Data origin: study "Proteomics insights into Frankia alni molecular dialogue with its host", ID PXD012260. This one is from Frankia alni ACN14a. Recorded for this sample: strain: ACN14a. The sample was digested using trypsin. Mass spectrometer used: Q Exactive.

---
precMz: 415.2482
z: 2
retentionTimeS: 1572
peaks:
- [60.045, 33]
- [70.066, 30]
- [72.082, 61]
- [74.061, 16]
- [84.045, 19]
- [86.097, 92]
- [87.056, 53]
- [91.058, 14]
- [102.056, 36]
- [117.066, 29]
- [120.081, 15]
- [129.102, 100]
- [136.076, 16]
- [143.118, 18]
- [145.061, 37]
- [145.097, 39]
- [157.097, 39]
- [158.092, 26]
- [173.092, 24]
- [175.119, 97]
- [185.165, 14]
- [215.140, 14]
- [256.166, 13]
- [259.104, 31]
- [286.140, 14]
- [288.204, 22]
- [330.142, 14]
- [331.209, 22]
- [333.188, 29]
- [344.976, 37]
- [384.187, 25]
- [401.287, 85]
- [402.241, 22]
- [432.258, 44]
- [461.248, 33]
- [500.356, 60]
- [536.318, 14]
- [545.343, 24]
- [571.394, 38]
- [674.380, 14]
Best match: SGNAVLLR, probability 0.99
Calculated monoisotopic mass: 828.4818 Da; Cleavages seen: 6 of 7; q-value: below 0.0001; Taxon: Frankia alni; Residues the ladder does not order: S1-G2
Ions assigned:
60.045,a1
72.082,imm V
86.097,imm L/I
87.056,imm N
117.066,a2
145.061,b2
158.092,y1-NH3
175.119,y1
259.104,b3
288.204,y2
330.142,b4
401.287,y3
500.356,y4
571.394,y5